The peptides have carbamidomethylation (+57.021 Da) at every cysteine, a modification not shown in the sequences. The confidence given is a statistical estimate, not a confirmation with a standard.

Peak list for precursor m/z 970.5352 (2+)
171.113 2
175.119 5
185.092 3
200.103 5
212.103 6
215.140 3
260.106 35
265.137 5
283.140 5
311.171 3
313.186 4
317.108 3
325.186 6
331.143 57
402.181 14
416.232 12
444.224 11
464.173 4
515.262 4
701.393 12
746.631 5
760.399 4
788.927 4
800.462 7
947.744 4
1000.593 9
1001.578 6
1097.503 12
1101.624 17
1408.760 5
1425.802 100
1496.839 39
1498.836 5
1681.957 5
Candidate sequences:
1) MQAIAPNLTTVVGELVGAR 99%
PTMs: none
Molecular formula: C84H146N24O26S
Share of listed intensity explained: 78%
Bond coverage: 8 of 18
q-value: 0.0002
Neutral mass: 1939.056 Da
Order not shown by the fragments: M1-Q2, P6-L8, T9-V11, G13-A18
Annotated peaks: y1 at 175.12; internal QA at 200.10; internal PN at 212.10; internal LT at 215.14; b2 at 260.11; internal APN at 283.14; internal QAI at 313.19; internal PNL at 325.19; b3 at 331.14; a4 at 416.23; b4 at 444.22; b5 at 515.26; y7 at 701.39; y8 at 800.46; y11 at 1101.62; y14 at 1425.80; y15 at 1496.84

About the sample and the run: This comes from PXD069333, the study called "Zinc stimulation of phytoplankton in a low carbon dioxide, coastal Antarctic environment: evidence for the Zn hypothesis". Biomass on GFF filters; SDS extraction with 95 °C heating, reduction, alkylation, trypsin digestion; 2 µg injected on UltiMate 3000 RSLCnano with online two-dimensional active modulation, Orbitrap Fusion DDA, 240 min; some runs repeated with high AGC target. Experimental condition: organism: marine phytoplankton community (marine metagenome); material: seawater particulate biomass on GFF filter; setting: coastal Antarctic surface ocean, shipboard incubation. Proteins were proteolysed with trypsin. The instrument used was Orbitrap Fusion.